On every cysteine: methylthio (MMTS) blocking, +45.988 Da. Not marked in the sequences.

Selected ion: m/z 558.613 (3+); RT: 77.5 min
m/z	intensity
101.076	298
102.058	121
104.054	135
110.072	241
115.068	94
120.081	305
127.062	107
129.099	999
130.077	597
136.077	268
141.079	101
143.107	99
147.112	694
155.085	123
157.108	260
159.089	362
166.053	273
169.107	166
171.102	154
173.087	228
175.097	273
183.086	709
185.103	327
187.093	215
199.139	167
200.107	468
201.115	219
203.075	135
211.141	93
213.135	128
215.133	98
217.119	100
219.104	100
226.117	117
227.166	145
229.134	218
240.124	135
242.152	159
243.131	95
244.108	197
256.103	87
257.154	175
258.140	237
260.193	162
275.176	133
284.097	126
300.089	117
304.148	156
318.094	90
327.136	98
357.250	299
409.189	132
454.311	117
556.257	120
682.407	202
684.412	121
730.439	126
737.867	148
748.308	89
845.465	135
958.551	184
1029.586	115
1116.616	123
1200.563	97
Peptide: AQGDADSALDRLWQK (near certain)
Modified residues: none; Theoretical neutral mass: 1672.8169 Da; Bonds covered: 8 of 14; Observed mass: 1672.817 Da; Order not shown by the fragments: A1-Q2, G3-D6, R11-W13
Explained peaks: {"y1": 147.11, "W immonium": 159.09, "y2": 275.18, "y5": 730.44, "y13²⁺": 737.87, "y6": 845.47, "y7": 958.55, "y8": 1029.59, "y9": 1116.62}

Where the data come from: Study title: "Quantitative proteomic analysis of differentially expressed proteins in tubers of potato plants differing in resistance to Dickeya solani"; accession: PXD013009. The sample derives from Solanum tuberosum. Conditions of this sample: material: tuber tissue. Proteolytic enzyme: trypsin. Acquisition was done on Q Exactive.